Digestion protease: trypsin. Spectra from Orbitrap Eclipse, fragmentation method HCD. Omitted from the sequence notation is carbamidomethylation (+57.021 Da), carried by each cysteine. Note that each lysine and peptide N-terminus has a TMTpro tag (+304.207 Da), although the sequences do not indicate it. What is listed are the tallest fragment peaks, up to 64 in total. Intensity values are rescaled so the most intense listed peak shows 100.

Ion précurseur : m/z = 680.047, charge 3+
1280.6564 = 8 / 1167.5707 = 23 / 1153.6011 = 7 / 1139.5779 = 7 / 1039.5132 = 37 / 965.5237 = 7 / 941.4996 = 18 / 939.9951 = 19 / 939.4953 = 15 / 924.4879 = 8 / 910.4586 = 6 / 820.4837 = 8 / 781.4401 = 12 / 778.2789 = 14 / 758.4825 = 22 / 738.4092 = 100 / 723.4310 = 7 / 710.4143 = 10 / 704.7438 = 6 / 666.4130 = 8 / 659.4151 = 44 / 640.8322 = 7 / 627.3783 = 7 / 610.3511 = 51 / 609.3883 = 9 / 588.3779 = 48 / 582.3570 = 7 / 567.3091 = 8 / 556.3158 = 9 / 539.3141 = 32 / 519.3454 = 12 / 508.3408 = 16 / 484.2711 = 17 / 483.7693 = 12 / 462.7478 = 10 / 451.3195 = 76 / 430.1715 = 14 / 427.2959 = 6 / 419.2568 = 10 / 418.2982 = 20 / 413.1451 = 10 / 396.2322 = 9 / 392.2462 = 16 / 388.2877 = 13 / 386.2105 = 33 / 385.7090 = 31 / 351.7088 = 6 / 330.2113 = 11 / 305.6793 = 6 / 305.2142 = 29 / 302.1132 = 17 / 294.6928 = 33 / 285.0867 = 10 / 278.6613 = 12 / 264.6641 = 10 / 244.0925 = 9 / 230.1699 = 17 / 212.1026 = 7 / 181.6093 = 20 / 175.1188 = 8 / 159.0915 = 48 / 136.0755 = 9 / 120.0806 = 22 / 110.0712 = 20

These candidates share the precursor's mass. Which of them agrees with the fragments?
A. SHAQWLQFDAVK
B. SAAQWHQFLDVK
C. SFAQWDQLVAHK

It is C, SFAQWDQLVAHK.

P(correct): 90%
Assigned peaks:
451.3195 → y1+
588.3779 → y2+
294.6928 → y2++
659.4151 → y3+
330.2113 → y3++
758.4825 → y4+
392.2462 → b1+
539.3141 → b2+
610.3511 → b3+
738.4092 → b4+
924.4879 → b5+
1039.5132 → b6+
1167.5707 → b7+
1280.6564 → b8+
582.3570 → a3+
710.4143 → a4+
1139.5779 → a7+
244.0925 → internal DQ
302.1132 → internal WD
430.1715 → internal QWD
110.0712 → Imm-H
120.0806 → Imm-F
159.0915 → Imm-W
305.2142 → intact tag